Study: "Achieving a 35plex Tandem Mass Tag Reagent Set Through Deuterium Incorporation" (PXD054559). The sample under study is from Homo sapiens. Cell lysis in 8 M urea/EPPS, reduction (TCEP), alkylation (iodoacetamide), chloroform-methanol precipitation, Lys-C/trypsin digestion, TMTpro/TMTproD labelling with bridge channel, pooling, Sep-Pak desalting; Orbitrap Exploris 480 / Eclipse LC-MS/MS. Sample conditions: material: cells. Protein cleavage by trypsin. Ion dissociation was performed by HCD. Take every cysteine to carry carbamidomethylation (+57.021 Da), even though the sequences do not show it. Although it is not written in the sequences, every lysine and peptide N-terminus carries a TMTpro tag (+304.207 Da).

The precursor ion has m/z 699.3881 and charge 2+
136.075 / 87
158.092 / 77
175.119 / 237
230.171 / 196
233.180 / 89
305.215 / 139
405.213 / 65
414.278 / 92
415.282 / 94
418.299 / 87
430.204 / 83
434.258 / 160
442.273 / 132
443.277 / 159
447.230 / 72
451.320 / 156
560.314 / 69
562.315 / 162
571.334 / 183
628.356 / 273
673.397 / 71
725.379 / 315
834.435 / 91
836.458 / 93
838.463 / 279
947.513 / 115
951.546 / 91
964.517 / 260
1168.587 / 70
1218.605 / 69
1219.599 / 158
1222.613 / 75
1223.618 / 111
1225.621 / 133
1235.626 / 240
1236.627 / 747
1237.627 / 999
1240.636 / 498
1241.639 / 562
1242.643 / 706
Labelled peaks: [(175.119, "y1"), (447.230, "y4"), (560.314, "y5"), (673.397, "y6"), (836.458, "y7"), (964.517, "y8"), (434.258, "b1"), (562.315, "b2"), (725.379, "b3"), (838.463, "b4"), (951.546, "b5"), (158.092, "y1-NH3"), (430.204, "y4-NH3"), (405.213, "internal QYL"), (136.075, "Imm-Y"), (305.215, "whole tag")]
First choice: EQYLIQGSR (0.99)
Formula: C55[13C]7H101N15[15N]2O19; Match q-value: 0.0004; Protein's organism: Homo sapiens